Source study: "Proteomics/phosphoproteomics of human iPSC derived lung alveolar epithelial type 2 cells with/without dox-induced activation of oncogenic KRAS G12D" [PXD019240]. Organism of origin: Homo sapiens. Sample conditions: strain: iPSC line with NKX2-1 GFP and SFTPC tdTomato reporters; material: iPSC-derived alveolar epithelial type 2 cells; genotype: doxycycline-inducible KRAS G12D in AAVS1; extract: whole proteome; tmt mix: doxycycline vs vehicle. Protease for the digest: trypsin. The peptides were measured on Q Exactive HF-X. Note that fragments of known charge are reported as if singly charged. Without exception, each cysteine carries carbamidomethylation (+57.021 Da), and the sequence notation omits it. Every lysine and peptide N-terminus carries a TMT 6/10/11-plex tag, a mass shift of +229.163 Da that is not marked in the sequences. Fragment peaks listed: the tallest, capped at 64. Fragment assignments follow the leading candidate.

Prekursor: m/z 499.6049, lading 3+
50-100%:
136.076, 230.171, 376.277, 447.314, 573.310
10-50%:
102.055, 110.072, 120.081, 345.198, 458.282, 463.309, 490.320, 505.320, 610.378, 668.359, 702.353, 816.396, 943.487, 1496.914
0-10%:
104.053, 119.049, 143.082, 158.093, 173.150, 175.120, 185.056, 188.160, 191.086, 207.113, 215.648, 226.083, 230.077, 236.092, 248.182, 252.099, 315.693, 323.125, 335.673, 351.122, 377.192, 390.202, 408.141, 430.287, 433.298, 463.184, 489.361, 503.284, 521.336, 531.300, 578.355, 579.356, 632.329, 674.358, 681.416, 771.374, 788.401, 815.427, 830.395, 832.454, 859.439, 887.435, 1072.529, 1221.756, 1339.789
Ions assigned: 102.055 immonium E; 136.076 immonium Y; 215.648 y2-NH3²⁺; 230.171 whole tag; 345.198 b1; 376.277 y1; 430.287 a2; 447.314 y2; 458.282 b2; 573.310 b3; 610.378 y3; 674.358 a4; 681.416 y4; 702.353 b4; 788.401 a5; 816.396 b5; 859.439 a6; 887.435 b6
Call: DIDENAYAK, probability 99%
PTMs: only the fixed ones; Calculated monoisotopic mass: 1495.7924 Da; Precursor mass error: +0.3 ppm; Matched intensity: 65%; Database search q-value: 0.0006; Order not fixed by the main ion series: none